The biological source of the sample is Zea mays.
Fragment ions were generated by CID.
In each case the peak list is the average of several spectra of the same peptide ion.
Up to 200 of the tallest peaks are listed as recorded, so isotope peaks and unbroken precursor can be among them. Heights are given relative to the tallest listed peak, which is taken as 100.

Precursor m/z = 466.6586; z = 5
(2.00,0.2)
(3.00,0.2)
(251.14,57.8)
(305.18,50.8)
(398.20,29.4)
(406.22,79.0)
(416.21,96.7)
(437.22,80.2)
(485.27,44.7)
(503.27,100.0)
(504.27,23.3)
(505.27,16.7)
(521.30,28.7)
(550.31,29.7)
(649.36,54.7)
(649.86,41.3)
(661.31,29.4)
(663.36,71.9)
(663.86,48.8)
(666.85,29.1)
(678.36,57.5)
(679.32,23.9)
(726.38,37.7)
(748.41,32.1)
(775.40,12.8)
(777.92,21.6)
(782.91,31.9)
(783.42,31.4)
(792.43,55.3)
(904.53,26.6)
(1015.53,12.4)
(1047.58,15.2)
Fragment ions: 305.18 y3, 406.22 y4, 503.27 y5, 251.14 b2, 437.22 b3, 550.31 b4, 678.36 b5, 904.53 b7, 521.30 b8^2+, 663.36 b10^2+, 748.41 b12^2+, 485.27 y5-18, 782.91 b13-18^2+, 504.27 y5 13C, 663.86 b10^2+ 13C, 783.42 b13-18^2+ 13C
What it could be:
1. LHWLQLLHFHIGSMIPTTGK (99%)
Molecular formula: C110H169N29O25S
Bond coverage: 11 of 19
Residues whose order the peaks leave open: L1-H2, F9-H10, I11-G12, S13-I15, T18-K20